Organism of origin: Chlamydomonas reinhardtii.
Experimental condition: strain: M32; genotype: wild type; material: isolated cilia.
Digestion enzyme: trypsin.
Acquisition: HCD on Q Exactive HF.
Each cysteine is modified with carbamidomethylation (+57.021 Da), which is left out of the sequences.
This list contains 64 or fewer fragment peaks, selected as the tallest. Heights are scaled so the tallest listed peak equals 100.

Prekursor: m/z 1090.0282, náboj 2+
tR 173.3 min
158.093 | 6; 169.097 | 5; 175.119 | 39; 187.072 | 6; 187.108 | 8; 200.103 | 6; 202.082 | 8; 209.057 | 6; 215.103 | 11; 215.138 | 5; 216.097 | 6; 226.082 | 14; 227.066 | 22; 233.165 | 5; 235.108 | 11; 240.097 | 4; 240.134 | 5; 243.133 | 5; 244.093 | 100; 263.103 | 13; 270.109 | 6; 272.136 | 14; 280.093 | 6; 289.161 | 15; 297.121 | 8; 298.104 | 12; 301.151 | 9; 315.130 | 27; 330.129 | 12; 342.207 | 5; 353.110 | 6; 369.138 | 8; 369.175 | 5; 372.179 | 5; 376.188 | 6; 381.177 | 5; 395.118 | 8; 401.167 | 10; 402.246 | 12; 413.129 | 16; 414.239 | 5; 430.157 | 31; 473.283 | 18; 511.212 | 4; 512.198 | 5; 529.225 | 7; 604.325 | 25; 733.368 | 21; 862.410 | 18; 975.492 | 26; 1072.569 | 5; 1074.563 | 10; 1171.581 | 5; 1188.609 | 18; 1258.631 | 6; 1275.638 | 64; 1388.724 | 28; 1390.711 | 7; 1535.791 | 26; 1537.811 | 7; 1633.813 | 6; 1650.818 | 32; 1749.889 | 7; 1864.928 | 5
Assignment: DQADVDFISNVLEEMALNR
Chance of being right: 0.99
Also possible: -
Modifications: none; Calculated mass: 2178.0263 Da; Explained intensity: 88%; Bonds covered: 17 of 18; Species: Chlamydomonas reinhardtii; Precursor neutral mass: 2178.042 Da; Order not fixed by the main ion series: D1-Q2
Peak assignments:
y1-NH3	158.09
y1	175.12
int(AD)	187.07
int(DV-CO)	187.11
int(QA)	200.10
int(SN)	202.08
int(DV)	215.10
int(LE-CO)	215.14
a2	216.10
b2-H2O	226.08
b2-NH3	227.07
int(DF-CO)	235.11
int(LE)	243.13
b2	244.09
int(DF)	263.10
y2-NH3	272.14
y2	289.16
b3-H2O	297.12
b3-NH3	298.10
int(SNV)	301.15
b3	315.13
int(DVD)	330.13
int(LEE)	372.18
int(DFI)	376.19
int(ADVD)	401.17
y3	402.25
b4-NH3	413.13
int(ISNV)	414.24
b4	430.16
y4	473.28
b5-H2O	511.21
b5-NH3	512.20
b5	529.23
y5	604.33
y6	733.37
y7	862.41
y8	975.49
y9	1074.56
y10-NH3	1171.58
y10	1188.61
y11	1275.64
y12	1388.72
y13	1535.79
y14	1650.82
y15	1749.89
y16	1864.93